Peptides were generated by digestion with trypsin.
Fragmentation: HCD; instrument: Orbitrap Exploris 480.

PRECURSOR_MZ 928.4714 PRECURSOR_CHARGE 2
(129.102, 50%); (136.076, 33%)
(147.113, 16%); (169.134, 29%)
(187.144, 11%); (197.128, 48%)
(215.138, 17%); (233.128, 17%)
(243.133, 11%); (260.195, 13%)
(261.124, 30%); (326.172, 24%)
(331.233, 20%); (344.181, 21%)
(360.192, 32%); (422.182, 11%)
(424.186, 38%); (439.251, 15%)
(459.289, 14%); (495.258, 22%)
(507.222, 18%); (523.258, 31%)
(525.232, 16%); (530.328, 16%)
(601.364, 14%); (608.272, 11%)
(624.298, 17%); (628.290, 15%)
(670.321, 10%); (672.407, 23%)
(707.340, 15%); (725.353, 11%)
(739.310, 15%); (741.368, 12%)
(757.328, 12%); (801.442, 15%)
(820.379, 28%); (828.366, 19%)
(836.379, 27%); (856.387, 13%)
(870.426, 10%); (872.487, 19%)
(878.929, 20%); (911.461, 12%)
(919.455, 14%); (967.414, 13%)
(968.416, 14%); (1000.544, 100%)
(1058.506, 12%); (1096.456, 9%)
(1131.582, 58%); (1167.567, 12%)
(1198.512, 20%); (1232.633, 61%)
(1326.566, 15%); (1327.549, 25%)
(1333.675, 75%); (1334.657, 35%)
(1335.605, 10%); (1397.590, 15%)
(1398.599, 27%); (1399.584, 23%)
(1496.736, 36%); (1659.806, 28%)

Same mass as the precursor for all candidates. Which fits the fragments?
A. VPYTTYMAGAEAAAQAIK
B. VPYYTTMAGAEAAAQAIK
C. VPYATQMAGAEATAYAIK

Answer: B, VPYYTTMAGAEAAAQAIK. b and y ions with a match: 18 for A, 22 for B and 8 for C.

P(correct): 99%
Marked peaks: 129.10: y1-H2O, 136.08: imm Y, 147.11: y1, 169.13: a2, 197.13: b2, 233.13: internal PY-CO, 260.20: y2, 261.12: internal PY, 331.23: y3, 360.19: b3, 424.19: internal PYY, 459.29: y4, 495.26: a4, 523.26: b4, 525.23: internal PYYT, 530.33: y5, 601.36: y6, 624.30: b5, 672.41: y7, 707.34: b6-H2O, 725.35: b6, 801.44: y8, 856.39: b7, 870.43: y17-NH3++, 872.49: y9, 878.93: y17++, 919.46: precursor-H2O++, 1000.54: y11, 1131.58: y12, 1232.63: y13, 1333.68: y14, 1496.74: y15, 1659.81: y16
Likely also present: EITIAETEMPGLM(+15.99)SC(+57.02)R, charge 2, m/z 927.42; its peaks: 243.13: b2, 344.18: b3, 422.18: y3, 836.38: y7, 967.41: y8, 1096.46: y9, 1397.59: y12